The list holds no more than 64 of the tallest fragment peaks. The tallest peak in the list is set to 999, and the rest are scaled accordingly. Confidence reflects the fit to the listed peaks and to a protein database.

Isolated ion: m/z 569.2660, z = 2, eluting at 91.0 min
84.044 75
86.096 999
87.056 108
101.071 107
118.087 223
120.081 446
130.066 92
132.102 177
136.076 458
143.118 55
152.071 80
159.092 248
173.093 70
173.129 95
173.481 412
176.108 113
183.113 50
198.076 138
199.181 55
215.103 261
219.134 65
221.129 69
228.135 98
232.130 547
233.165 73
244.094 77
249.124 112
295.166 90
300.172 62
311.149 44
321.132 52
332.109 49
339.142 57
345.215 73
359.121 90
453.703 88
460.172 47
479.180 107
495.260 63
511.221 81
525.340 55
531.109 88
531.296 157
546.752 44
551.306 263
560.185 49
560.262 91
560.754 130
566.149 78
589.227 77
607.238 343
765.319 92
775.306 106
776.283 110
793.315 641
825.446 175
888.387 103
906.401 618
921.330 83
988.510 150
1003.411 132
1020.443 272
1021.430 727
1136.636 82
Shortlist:
* FTDDQWLNV - 99%
Chemical formula: C52H72N12O17; Precursor error: +3.2 ppm; Matched intensity: 61%; Observed mass: 1136.517 Da
Peak labels:
84.044 75 Imm-Q-NH3
86.096 999 Imm-L/I
87.056 108 Imm-N
101.071 107 Imm-Q
118.087 223 y1
120.081 446 Imm-F
130.066 92 none
132.102 177 none
136.076 458 none
143.118 55 none
152.071 80 none
159.092 248 Imm-W
173.093 70 none
173.129 95 none
173.481 412 none
176.108 113 none
183.113 50 none
198.076 138 none
199.181 55 none
215.103 261 y2-NH3
219.134 65 none
221.129 69 a2
228.135 98 int LN
232.130 547 y2
233.165 73 none
244.094 77 int DQ
249.124 112 b2
295.166 90 none
300.172 62 int WL
311.149 44 none
321.132 52 none
332.109 49 int TDD
339.142 57 none
345.215 73 y3
359.121 90 int DDQ
453.703 88 none
460.172 47 int TDDQ
479.180 107 b4
495.260 63 none
511.221 81 none
525.340 55 none
531.109 88 none
531.296 157 y4
546.752 44 none
551.306 263 none
560.185 49 none
560.262 91 p-H2O++
560.754 130 p-NH3++
566.149 78 none
589.227 77 b5-H2O
607.238 343 b5
765.319 92 a6
775.306 106 b6-H2O
776.283 110 b6-NH3
793.315 641 b6
825.446 175 none
888.387 103 b7-H2O
906.401 618 b7
921.330 83 none
988.510 150 none
1003.411 132 b8-NH3
1020.443 272 b8
1021.430 727 none
1136.636 82 none

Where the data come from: organism=Homo sapiens. Sample conditions: run type: fraction series; strain: SK-N-MC expressing HLA-A*02:01; material: cells; health: Ewing sarcoma; treatment: untreated; extract: HLA class I peptides (bb7.2 immunoprecipitation); fraction: 7. Note that the peptides were measured with no protease digestion. Spectrometer: Orbitrap Fusion.